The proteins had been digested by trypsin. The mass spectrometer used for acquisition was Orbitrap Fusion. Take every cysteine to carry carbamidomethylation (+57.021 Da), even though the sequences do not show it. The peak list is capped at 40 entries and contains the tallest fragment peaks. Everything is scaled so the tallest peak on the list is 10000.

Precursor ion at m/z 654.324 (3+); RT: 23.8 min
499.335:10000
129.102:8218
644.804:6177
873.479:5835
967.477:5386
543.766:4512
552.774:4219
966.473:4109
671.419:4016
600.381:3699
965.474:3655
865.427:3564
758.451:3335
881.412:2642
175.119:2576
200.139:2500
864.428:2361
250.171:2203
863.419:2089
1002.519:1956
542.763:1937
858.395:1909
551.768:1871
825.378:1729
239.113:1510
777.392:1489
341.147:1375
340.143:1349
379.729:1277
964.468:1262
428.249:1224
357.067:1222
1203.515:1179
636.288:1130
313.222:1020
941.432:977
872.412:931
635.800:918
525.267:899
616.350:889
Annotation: 175.119: y1 | 200.139: b2 | 250.171: y4(2+) | 313.222: b3 | 379.729: y7(2+) | 428.249: b4 | 499.335: y4 | 525.267: b5-NH3 | 600.381: y5 | 671.419: y6 | 758.451: y7 | 858.395: b8 | 872.412: y16-H2O(2+) | 873.479: y8 | 881.412: y16(2+) | 941.432: b9-H2O | 1002.519: y9 | 1203.515: b11
Match: AKLDNSNDTEDSATPVKR 99%
Modified residues: none; Monoisotopic mass: 1959.9498 Da; Share of listed intensity explained: 44%; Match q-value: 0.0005